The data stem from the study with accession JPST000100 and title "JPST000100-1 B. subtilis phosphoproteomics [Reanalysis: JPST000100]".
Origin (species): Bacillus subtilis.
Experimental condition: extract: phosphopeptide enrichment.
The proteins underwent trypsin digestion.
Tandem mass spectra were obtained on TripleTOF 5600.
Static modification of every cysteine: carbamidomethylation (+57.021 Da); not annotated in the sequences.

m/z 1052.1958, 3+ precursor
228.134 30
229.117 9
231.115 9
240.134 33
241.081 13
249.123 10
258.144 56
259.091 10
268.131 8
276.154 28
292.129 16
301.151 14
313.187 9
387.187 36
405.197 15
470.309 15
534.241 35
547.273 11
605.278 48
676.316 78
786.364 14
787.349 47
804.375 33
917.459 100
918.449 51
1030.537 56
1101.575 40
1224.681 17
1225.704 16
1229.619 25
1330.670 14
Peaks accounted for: 228.134: NL internal, 240.134: b2-18, 241.081: EE-18 internal, 249.123: FT internal, 258.144: b2, 259.091: EE internal, 276.154: y2, 292.129: GYA internal, 301.151: TQA internal, 313.187: QAI internal, 387.187: y3-18, 405.197: y3, 534.241: y4, 605.278: y5, 676.316: y6, 786.364: y7-18, 787.349: y7-17, 804.375: y7, 917.459: y8, 1030.537: y9, 1101.575: y10, 1229.619: y11, 1330.670: y12
Assignment: EKGYAVGQFNLNNLEFTQAILQAAEEEK
Assignment confidence: fairly high, 90%
Could also be: none close
Mods: none | Chemical formula: C140H216N36O47 | Calculated monoisotopic mass: 3153.5619 Da | Matched intensity: 85% | Bond coverage: 12 of 27 | Source protein: Probable fructose-bisphosphate aldolase (fbaA, P13243) | Protein's organism: Bacillus subtilis | Observed mass: 3153.566 Da | Order not shown by the fragments: E1-K2, G3-F16, E27-K28